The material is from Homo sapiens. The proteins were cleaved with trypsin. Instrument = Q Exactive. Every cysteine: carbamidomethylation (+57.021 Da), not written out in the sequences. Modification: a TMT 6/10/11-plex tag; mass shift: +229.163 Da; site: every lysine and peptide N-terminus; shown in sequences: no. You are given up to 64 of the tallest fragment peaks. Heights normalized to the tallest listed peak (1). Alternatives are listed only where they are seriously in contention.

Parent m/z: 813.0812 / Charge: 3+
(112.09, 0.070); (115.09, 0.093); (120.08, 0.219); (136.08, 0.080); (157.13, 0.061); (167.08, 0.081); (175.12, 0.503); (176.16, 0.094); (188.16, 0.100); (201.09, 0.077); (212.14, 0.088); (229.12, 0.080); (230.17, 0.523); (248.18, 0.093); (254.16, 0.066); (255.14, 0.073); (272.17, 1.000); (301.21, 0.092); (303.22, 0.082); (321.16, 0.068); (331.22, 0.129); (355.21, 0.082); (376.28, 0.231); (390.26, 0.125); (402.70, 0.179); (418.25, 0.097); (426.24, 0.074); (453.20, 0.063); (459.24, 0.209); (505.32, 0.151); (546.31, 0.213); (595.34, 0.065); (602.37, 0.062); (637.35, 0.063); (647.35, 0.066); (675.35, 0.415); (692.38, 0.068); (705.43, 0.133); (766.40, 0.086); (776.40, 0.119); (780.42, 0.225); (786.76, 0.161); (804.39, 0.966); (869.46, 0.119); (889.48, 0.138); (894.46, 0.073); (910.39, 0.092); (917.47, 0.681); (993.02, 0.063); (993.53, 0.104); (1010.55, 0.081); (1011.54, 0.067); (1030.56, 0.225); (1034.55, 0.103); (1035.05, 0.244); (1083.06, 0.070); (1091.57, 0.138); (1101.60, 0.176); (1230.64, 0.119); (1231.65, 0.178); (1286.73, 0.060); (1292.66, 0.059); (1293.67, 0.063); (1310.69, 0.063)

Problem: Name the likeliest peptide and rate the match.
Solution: {"TSQEELLAEVVQGQSRT(ph)PR": 0.98}

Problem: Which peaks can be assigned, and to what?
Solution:
175.12 y1
272.17 y2
331.22 b1
418.25 b2
546.31 b3
675.35 b4
804.39 b5
917.47 b6
1030.56 b7
1101.60 b8
1230.64 b9
993.02 b16++
254.16 y2-H2O
255.14 y2-NH3
355.21 y3-H3PO4
1010.55 y9-H3PO4
1034.55 b17-H3PO4++
303.22 a1
390.26 a2
647.35 a4
776.40 a5
889.48 a6
780.42 parent-H3PO4+++
201.09 int AE
229.12 int EV
112.09 imm R-NH3
230.17 whole tag
993.53 b16++ 13C
1035.05 b17-H3PO4++ 13C
1231.65 b9 13C

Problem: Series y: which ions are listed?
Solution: y1 and y2.

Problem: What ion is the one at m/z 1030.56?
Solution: The m/z 1030.56 peak is b7, meaning the first 7 residues (TSQEELL), charge 1+.

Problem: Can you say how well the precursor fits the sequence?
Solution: The expected m/z is 813.0810, making the error +0.2 ppm.

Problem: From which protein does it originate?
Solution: Zinc finger CCCH domain-containing protein 14 (ZC3H14, Q6PJT7), residues 389 to 407.